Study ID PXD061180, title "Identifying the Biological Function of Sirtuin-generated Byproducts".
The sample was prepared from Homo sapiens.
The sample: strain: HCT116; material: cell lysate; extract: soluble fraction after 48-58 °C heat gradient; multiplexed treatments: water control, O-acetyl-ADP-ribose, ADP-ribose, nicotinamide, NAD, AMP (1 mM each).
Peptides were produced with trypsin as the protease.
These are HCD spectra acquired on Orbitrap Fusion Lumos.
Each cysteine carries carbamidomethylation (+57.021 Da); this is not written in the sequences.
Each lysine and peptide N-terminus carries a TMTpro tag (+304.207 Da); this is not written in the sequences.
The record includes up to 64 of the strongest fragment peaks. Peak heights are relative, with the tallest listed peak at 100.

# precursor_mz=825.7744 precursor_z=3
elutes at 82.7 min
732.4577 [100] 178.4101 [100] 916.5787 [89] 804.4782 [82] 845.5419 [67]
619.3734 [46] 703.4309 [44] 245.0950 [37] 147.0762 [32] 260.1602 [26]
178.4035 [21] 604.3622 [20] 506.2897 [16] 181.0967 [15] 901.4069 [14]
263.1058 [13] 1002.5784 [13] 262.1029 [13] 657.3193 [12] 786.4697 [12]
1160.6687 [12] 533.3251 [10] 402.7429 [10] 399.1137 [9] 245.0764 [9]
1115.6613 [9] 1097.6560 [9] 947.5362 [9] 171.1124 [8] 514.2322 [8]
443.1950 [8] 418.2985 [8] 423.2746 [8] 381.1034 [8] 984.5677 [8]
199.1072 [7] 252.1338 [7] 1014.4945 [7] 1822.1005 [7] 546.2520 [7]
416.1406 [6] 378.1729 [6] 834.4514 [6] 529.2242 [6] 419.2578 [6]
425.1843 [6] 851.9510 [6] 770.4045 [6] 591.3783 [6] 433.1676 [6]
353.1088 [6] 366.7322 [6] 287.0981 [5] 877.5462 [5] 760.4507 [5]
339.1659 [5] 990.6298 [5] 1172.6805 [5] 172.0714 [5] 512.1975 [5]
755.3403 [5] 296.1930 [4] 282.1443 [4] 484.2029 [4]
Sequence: NSLLIAPM[Oxidation]PTASTAQILGNNE
Confidence in the match: probable
PTMs: oxidation on M8 | Molecular formula: C100[13C]7H180N26[15N]2O36S | Calculated monoisotopic mass: 2474.3011 Da | Error: +0.1 ppm | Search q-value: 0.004 | From protein: Ribonucleoside-diphosphate reductase large subunit (RRM1, P23921) | Protein positions: 595-615 | Species: Homo sapiens | Cleavage: one end was not made by the enzyme
Fragment matches: y2-NH3 (245.0764), y2 (262.1029), y4-NH3 (416.1406), b1 (419.2578), y4 (433.1676), int PM[Oxidation]PT (443.1950), b2 (506.2897), int PM[Oxidation]PTA (514.2322), y5-NH3 (529.2242), y5 (546.2520), a3 (591.3783), b3 (619.3734), b4 (732.4577), b5 (845.5419), b6 (916.5787), b8 (1160.6687)